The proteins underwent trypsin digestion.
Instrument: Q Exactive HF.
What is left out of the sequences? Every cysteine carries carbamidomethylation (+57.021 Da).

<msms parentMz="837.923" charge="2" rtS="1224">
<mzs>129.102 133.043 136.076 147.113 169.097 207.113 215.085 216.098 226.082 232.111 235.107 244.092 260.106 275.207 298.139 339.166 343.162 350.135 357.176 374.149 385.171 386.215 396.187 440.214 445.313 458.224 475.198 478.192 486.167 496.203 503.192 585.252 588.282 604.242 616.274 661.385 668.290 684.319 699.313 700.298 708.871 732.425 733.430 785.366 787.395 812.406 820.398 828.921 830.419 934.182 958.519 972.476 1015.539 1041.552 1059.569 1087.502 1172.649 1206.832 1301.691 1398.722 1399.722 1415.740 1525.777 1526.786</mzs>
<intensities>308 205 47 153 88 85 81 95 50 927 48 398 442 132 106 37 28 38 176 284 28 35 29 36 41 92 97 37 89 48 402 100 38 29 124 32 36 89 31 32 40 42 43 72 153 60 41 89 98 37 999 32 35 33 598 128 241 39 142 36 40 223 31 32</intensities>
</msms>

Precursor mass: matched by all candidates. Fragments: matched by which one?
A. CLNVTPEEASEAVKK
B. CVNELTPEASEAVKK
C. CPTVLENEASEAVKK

B, CVNELTPEASEAVKK.

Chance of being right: 99%
Identified fragments: 129.102 is y1-H2O; 133.043 is a1; 147.113 is y1; 216.098 is int NE-CO; 226.082 is int NE-H2O; 232.111 is a2; 244.092 is int NE; 260.106 is b2; 275.207 is y2; 298.139 is int PEA; 339.166 is int NEL-H2O; 343.162 is int VNE; 357.176 is int NEL; 374.149 is b3; 385.171 is int PEAS; 445.313 is y4; 458.224 is int NELT; 475.198 is a4; 486.167 is b4-NH3; 503.192 is b4; 585.252 is int PEASEA; 588.282 is a5; 616.274 is b5; 661.385 is y6; 699.313 is b6-H2O; 700.298 is b6-NH3; 732.425 is y7; 828.921 is precursor-H2O++; 958.519 is y9; 1041.552 is y10-H2O; 1059.569 is y10; 1172.649 is y11; 1301.691 is y12; 1415.740 is y13